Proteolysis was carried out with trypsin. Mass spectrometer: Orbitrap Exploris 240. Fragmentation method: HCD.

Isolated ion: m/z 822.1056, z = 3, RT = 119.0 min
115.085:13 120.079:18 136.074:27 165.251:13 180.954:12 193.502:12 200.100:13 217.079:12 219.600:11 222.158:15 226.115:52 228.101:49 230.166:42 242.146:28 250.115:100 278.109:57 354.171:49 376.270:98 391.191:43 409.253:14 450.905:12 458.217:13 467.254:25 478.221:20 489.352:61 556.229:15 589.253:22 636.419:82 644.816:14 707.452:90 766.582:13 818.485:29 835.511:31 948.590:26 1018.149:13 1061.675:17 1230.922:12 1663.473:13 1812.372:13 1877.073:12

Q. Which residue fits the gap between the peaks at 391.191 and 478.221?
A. A residue mass of 87.032, that of serine (S), matches the observed gap of 87.030.

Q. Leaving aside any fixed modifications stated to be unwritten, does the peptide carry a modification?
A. Yes, report a TMT 6/10/11-plex tag on K19.

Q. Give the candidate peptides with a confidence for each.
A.
1. NYISEIQDSPQQLLQAFLK(+229.16): 0.99

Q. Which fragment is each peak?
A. imm. F = 120.08 | imm. Y = 136.07 | int(QA) = 200.10 | int(SE) = 217.08 | int(PQ) = 226.12 | intact tag = 230.17 | int(IQ) = 242.15 | a2 = 250.12 | b2 = 278.11 | int(PQQ) = 354.17 | y1 = 376.27 | b3 = 391.19 | int(SEIQ) = 458.22 | int(PQQL) = 467.25 | b4 = 478.22 | y2 = 489.35 | b5-18 = 589.25 | y3 = 636.42 | y4 = 707.45 | y5-17 = 818.49 | y5 = 835.51 | y6 = 948.59 | y7 = 1061.68

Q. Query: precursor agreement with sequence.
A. By calculation the m/z is 822.1144, which means an error of -10.6 ppm.

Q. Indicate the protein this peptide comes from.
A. Cytoplasmic dynein 2 heavy chain 1 (Dync2h1, Q45VK7), residues 405 to 423.

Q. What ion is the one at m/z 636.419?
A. At m/z 636.419 the ion is y3, which denotes the last 3 residues (FLK), charge 1+.

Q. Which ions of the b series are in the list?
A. b2, b3 and b4.